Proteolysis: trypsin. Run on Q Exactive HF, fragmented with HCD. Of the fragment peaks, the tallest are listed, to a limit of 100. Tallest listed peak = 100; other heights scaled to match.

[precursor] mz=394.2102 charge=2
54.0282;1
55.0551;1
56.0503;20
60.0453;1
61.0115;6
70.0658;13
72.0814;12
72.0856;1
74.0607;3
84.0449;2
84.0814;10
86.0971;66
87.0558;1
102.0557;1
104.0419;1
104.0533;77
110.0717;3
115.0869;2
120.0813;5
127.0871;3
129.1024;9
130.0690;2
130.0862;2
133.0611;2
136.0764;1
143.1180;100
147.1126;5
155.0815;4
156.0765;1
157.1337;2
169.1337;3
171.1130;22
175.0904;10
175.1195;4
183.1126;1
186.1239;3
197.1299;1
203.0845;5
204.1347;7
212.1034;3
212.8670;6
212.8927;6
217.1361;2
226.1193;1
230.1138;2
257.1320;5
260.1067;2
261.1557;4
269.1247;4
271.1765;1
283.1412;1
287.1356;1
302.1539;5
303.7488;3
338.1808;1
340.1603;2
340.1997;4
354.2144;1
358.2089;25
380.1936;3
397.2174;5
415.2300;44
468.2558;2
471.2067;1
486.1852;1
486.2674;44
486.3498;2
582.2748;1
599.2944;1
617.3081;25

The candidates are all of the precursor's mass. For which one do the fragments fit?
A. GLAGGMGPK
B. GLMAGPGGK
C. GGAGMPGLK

Selected: B, GLMAGPGGK. Matched ions (b and y): 3 for A, 9 for B and 2 for C.

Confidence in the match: firm
What each peak is: 147.1126 y1, 204.1347 y2, 261.1557 y3, 358.2089 y4, 415.2300 y5, 486.2674 y6, 617.3081 y7, 171.1130 b2, 302.1539 b3, 129.1024 y1-H2O, 130.0862 y1-NH3, 186.1239 y2-H2O, 340.1997 y4-H2O, 143.1180 a2, 127.0871 int. GP-CO, 155.0815 int. GP, 175.0904 int. MA-CO, 203.0845 int. MA, 212.1034 int. GPG, 226.1193 int. AGP, 260.1067 int. MAG, 269.1247 int. GPGG, 283.1412 int. AGPG, 70.0658 imm P, 84.0814 imm K-NH3, 86.0971 imm L/I, 104.0533 imm M